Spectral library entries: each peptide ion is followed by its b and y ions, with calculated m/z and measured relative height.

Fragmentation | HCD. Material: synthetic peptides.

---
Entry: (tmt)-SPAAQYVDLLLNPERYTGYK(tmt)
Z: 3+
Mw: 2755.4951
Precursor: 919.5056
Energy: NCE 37
mz: [317.202,376.276,485.292,508.790,539.339,556.329,596.361,621.838,684.388,697.408,735.401,791.943,847.451,848.485,860.472,905.999,946.520,949.023,1016.573,1037.065,1061.547,1101.094,1136.612,1174.631,1220.657,1242.668,1287.715,1356.711]
intensity: [999,699,250,260,80,300,230,90,480,230,120,70,210,759,180,90,130,80,90,70,450,90,140,140,270,150,80,90]
label: ["b(1)","y(1)","b(3)","y(6)++","y(2)","b(4)","y(3)","y(8)++","b(5)","y(4)","y(10)++","y(11)++","b(6)","y(12)++","y(5)","y(13)++","b(7)","b(15)++","y(6)","y(15)++","b(8)","y(16)++","y(17)++","b(9)","y(19)++","y(8)","b(10)","y(9)"]

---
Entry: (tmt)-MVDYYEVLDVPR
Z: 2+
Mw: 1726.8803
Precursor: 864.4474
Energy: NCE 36
mz: [175.119,272.172,361.211,371.240,460.279,486.267,575.306,599.351,698.420,738.369,827.462,901.433,990.525,1030.475,1129.544,1153.589,1242.628,1268.616,1357.655,1367.684,1456.723]
intensity: [260,320,360,999,170,70,729,60,160,320,80,280,150,709,360,649,80,260,659,320,60]
label: ["y(1)","y(2)","b(1)","y(3)","b(2)","y(4)","b(3)","y(5)","y(6)","b(4)","y(7)","b(5)","y(8)","b(6)","b(7)","y(9)","b(8)","y(10)","b(9)","y(11)","b(10)"]

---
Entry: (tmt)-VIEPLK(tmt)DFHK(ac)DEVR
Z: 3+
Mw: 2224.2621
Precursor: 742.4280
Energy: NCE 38
mz: [175.119,274.187,329.239,403.230,413.214,442.323,518.257,569.884,571.365,627.397,668.418,688.362,700.931,722.891,769.461,781.502,827.959,854.514,892.481,912.027,949.023,972.490,976.548,1087.517]
intensity: [649,999,949,729,30,420,120,130,669,849,50,160,170,60,140,60,539,40,120,240,210,490,150,130]
label: ["y(1)","y(2)","b(1)","y(3)","y(6)++","b(2)","y(4)","b(6)++","b(3)","b(7)++","b(4)","y(5)","b(8)++","y(9)++","b(9)++","b(5)","y(11)++","b(10)++","y(12)++","b(11)++","y(13)++","y(7)","b(12)++","y(8)"]

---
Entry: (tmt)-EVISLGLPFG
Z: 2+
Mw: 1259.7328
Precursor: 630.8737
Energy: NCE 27
mz: [223.108,320.160,433.245,458.281,571.365,658.397,771.481,828.503,941.587]
intensity: [70,999,20,20,40,40,50,370,739]
label: ["y(2)","y(3)","y(4)","b(2)","b(3)","b(4)","b(5)","b(6)","b(7)"]

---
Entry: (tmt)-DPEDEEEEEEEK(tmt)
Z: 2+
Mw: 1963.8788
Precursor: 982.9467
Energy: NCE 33
mz: [345.197,376.276,442.250,505.318,571.292,634.361,686.319,763.404,810.852,815.362,892.446,944.405,1021.489,1073.447,1150.531,1202.490,1279.574,1331.532,1394.601,1460.575,1589.618,1620.696]
intensity: [999,220,10,130,90,110,370,110,80,70,80,80,80,50,50,50,140,40,40,30,20,180]
label: ["b(1)","y(1)","b(2)","y(2)","b(3)","y(3)","b(4)","y(4)","y(11)++","b(5)","y(5)","b(6)","y(6)","b(7)","y(7)","b(8)","y(8)","b(9)","y(9)","b(10)","b(11)","y(11)"]

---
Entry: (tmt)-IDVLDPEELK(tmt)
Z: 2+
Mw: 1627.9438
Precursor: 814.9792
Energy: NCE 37
mz: [343.254,376.276,458.281,489.360,557.350,618.402,670.434,747.445,785.461,844.498,959.525,1011.556,1072.609,1140.599,1171.677,1253.683,1286.704]
intensity: [140,230,589,160,230,120,150,40,859,999,100,40,70,60,60,20,50]
label: ["b(1)","y(1)","b(2)","y(2)","b(3)","y(3)","b(4)","y(4)","b(5)","y(5)","y(6)","b(7)","y(7)","b(8)","y(8)","b(9)","y(9)"]

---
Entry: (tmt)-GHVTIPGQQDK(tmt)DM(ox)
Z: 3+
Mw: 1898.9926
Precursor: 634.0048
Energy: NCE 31
mz: [166.053,262.163,281.080,312.687,369.229,424.251,441.215,510.295,523.319,582.282,624.367,638.338,638.824,737.451,753.365,881.424,1019.584,1066.504,1163.556]
intensity: [272,61,30,363,91,182,30,30,151,999,605,121,30,545,151,91,30,61,151]
label: ["y(1)","b(3)++","y(2)","b(4)++","b(5)++","b(2)","y(5)++","b(8)++","b(3)","y(8)++","b(4)","y(3)","y(9)++","b(5)","y(4)","y(5)","b(8)","y(7)","y(8)"]

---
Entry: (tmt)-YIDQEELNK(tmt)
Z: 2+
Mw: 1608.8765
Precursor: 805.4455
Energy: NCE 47
mz: [376.276,393.234,490.319,506.318,603.403,621.345,732.445,749.403,861.488,878.446,989.547,1007.488]
intensity: [290,999,230,220,130,769,50,140,30,150,20,70]
label: ["y(1)","b(1)","y(2)","b(2)","y(3)","b(3)","y(4)","b(4)","y(5)","b(5)","y(6)","b(6)"]

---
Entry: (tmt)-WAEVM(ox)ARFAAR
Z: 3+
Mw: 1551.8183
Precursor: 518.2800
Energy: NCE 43
mz: [175.119,246.156,310.685,317.193,346.204,416.250,464.262,469.255,487.287,545.289,616.329,620.363,654.342,689.861,691.400,715.398]
intensity: [789,80,50,180,220,410,420,10,609,30,999,10,10,10,20,290]
label: ["y(1)","y(2)","y(5)++","y(3)","y(6)++","b(1)","y(4)","y(8)++","b(2)","b(7)++","b(3)","y(5)","b(9)++","b(10)++","y(6)","b(4)"]

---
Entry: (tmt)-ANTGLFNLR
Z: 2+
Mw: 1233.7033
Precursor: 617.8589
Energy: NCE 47
mz: [175.119,288.203,301.207,402.246,415.250,516.298,549.314,573.319,662.398,686.403,719.420,820.468,833.472,934.510,947.515]
intensity: [899,190,360,80,290,190,70,999,30,490,90,50,80,50,40]
label: ["y(1)","y(2)","b(1)","y(3)","b(2)","b(3)","y(4)","b(4)","y(5)","b(5)","y(6)","y(7)","b(6)","y(8)","b(7)"]

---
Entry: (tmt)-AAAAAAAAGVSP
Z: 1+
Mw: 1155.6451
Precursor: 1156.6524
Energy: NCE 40
mz: [301.207,372.244,443.282,514.319,585.356,656.393,727.430,798.467,855.489]
intensity: [420,609,829,999,979,579,290,110,90]
label: ["b(1)","b(2)","b(3)","b(4)","b(5)","b(6)","b(7)","b(8)","b(9)"]

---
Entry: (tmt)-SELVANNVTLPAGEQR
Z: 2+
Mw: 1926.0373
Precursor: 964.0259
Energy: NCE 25
mz: [175.119,303.178,317.202,432.220,446.245,489.242,559.329,657.331,729.434,770.416,843.477,871.463,957.520,970.532,1056.589,1084.575,1157.636,1198.617,1269.655,1270.720,1368.723,1438.810,1481.807,1624.874]
intensity: [200,450,140,20,390,80,470,999,310,200,170,310,190,90,260,120,220,190,410,569,170,30,100,60]
label: ["y(1)","y(2)","b(1)","y(3)","b(2)","y(4)","b(3)","y(6)","b(5)","y(7)","b(6)","y(8)","b(7)","y(9)","b(8)","y(10)","b(9)","y(11)","y(12)","b(10)","y(13)","b(12)","y(14)","b(14)"]

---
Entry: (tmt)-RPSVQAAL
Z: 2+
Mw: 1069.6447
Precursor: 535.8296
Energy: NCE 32
mz: [132.102,203.139,274.176,335.216,386.271,399.245,402.235,434.764,470.282,669.424,685.388,797.483,868.520,939.557]
intensity: [120,160,20,60,110,450,20,649,999,40,30,100,70,40]
label: ["y(1)","y(2)","y(3)","b(4)++","b(1)","b(5)++","y(4)","b(6)++","b(7)++","b(4)","y(7)","b(5)","b(6)","b(7)"]

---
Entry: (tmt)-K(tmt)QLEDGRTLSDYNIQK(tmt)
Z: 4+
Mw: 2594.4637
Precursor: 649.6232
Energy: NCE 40
mz: [252.671,294.218,358.247,376.276,414.789,429.259,462.942,479.310,504.334,529.647,536.824,565.335,567.989,587.428,617.418,622.344,643.385,660.358,698.053,731.461,762.423,819.936,851.480,884.457,894.525,933.012,990.034,1005.029,1009.552,1072.640,1096.584]
intensity: [10,110,160,789,90,40,20,120,829,30,480,80,999,70,250,110,30,260,20,120,160,20,400,20,170,60,190,20,20,80,30]
label: ["y(2)++","b(1)++","b(2)++","y(1)","b(3)++","b(7)+++","b(8)+++","b(4)++","y(2)","b(10)+++","b(5)++","b(6)++","b(11)+++","b(1)","y(3)","b(12)+++","b(7)++","b(13)+++","b(14)+++","y(4)","y(11)++","y(12)++","b(11)++","y(13)++","y(5)","b(12)++","b(13)++","y(15)++","y(6)","b(5)","y(7)"]